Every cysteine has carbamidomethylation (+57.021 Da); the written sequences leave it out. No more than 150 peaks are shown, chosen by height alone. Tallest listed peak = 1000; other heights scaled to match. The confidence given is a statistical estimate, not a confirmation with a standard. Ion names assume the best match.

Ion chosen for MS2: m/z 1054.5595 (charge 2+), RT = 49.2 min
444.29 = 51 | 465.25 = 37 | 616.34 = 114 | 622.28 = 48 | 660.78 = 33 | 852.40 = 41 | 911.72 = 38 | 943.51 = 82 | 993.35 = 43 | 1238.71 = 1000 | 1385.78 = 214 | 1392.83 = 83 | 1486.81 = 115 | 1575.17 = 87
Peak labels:
- 444.29: y(4)
- 616.34: y(6)
- 622.28: b(5)
- 852.40: b(7)-18
- 943.51: y(9)
- 1238.71: y(12)
- 1385.78: y(13)
- 1486.81: y(14)
Ranked matches:
1. PTFFETFPVVLVDGDGIVR (90%)
Elemental formula: C100H150N22O28 | Precursor mass error: +2.6 ppm | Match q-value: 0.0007 | Source protein: Photosystem II CP47 reaction center protein (psbB, P56777) | Position in protein: 360-378 | Species: Arabidopsis thaliana | Measured neutral mass: 2107.104 Da | Cleavage: one end was not made by the enzyme

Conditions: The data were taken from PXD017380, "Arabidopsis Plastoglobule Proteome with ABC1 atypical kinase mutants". The sample was obtained from Arabidopsis thaliana. Conditions of this sample: strain: Col-0; time: 2.5 weeks growth; medium: soil, 16 hour photoperiod. Enzyme used for proteolysis: trypsin. Instrument: Q Exactive.